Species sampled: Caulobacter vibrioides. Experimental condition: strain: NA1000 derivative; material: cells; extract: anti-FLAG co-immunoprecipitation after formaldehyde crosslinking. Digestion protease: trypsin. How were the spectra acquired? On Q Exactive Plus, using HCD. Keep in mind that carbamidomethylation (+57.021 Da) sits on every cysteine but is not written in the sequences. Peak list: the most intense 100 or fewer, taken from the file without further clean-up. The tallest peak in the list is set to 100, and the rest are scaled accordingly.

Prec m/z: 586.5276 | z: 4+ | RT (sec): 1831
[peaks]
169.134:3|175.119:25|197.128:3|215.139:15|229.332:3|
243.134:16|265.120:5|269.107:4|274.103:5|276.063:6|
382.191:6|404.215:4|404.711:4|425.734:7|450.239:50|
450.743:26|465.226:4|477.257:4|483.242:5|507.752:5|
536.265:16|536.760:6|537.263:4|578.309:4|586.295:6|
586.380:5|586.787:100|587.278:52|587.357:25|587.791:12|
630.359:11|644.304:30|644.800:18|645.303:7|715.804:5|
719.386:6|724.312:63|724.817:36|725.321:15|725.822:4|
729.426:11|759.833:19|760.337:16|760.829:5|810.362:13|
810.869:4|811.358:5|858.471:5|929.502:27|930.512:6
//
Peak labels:
y1 +R: 175.119
y6^2: 450.239
y7^2 +D: 507.752
y8^2 +G: 536.265
y10^2 +DT: 644.304
y11^2 +C: 724.312
y12^2 +A: 759.833
y13^2 +T: 810.362
b3 +LMH: 382.191
b4 +T: 483.242
y3-NH3: 477.257
y5-NH3: 719.386
y11-NH3^2: 715.804
b4-H2O: 465.226
b5-H2O: 578.309
b7-H2O^2: 404.215
b7-NH3^2: 404.711
internal TL-H2O: 197.128
internal TL: 215.139
internal EL: 243.134
internal MH: 269.107
internal DTG: 274.103
internal CD: 276.063
y6^2 M+1: 450.743
y10^2 M+1: 644.800
y10^2 M+2: 645.303
y11^2 M+1: 724.817
y11^2 M+2: 725.321
y11^2 M+3: 725.822
y12^2 M+1: 760.337
y13^2 M+1: 810.869
First choice: LMHTLQTACDTGDYELYRR
Assignment confidence: 99%
PTMs: only the fixed ones
Molecular formula: C99H155N29O33S2
Calculated mass: 2342.0784 Da
Precursor error: +1.3 ppm
Bond coverage: 10 of 18
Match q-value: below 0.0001
Protein's organism: Caulobacter vibrioides
Precursor neutral mass: 2342.081 Da
Residues whose order the peaks leave open: L1-H3, L5-Q6, D10-T11, Y14-R18